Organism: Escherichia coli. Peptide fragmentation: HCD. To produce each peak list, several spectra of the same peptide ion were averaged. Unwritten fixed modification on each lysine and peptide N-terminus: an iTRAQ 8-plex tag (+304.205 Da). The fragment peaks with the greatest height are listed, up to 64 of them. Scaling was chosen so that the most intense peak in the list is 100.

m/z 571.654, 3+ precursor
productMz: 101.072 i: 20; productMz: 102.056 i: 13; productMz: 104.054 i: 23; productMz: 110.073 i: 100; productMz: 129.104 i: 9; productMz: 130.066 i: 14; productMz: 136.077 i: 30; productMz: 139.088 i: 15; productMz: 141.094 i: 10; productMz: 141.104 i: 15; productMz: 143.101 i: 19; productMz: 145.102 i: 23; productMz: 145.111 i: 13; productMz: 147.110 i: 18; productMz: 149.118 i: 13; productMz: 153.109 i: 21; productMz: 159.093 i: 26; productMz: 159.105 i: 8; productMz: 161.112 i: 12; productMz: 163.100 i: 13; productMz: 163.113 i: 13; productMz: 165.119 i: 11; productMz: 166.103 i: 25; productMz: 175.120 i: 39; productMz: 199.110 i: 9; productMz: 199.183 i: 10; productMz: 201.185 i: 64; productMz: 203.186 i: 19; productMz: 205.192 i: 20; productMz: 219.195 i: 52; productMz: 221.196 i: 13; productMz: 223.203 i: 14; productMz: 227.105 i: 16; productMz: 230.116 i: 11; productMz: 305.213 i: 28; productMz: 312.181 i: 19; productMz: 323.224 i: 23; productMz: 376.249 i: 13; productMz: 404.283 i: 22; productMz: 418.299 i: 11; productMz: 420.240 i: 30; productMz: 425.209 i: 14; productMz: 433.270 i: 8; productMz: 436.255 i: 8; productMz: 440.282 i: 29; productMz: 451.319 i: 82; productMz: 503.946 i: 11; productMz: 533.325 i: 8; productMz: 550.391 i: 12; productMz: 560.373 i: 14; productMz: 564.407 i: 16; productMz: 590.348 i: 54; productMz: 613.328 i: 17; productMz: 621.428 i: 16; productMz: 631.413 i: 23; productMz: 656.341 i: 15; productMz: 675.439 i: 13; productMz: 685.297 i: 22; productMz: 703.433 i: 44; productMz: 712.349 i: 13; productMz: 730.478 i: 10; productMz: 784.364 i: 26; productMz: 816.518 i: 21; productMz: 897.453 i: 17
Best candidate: DLGLLIVDEEHR, high
Intensity explained: 32%
Bond coverage: 9 of 11
From protein: Transcription-repair-coupling factor (mfd, P30958)
Protein positions: 722-733
Taxon: Escherichia coli
Assigned peaks:
immonium H	110.073
b3	590.348
b4	703.433
y1	175.120
b1	420.240
cleaved tag	305.213
y6	784.364
y5	685.297
b5	816.518
y2	312.181
y7	897.453
immonium E	102.056
a4	675.439
b2	533.325